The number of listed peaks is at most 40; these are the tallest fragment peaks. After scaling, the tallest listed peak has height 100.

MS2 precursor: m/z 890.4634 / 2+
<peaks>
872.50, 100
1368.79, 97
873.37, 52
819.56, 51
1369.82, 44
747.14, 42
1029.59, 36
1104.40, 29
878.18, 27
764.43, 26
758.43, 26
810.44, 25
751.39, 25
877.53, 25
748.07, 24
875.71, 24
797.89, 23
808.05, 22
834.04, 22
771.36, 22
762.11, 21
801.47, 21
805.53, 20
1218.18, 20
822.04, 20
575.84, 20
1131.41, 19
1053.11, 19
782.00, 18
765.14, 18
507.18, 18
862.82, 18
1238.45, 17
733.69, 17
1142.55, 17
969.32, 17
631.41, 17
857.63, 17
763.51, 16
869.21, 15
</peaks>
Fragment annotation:
801.47,y7
1029.59,y9 +VE
1142.55,y10 +I
1368.79,y12 +PE
758.43,y13^2+ +M(ox)
751.39,b6
1369.82,y12 M+1
Possible peptides: {"TYM(ox)PEIVELLVDSVR": 0.90}
Modifications: oxidation on M3
Chemical formula: C79H130N18O26S
Calculated mass: 1778.9124 Da
Precursor mass error: -0.1 ppm
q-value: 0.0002
From protein: Alpha-MPP (KP509_14G086800, A0A8T2TBP3)
Protein positions: 171-185
Organism: Ceratopteris richardii
Measured neutral mass: 1778.912 Da
Order taken from the database: T1-Y2, P4-E5, V7-E8, L9-R15

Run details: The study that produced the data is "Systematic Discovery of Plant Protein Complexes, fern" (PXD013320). Sample from Ceratopteris richardii. Recorded for this sample: run type: fraction series; material: frond extract; extract: native extract, size exclusion chromatography. The enzyme used for digestion was trypsin. The instrument used was Orbitrap Fusion. Low-resolution MS/MS; allow 0.5 m/z on fragment masses.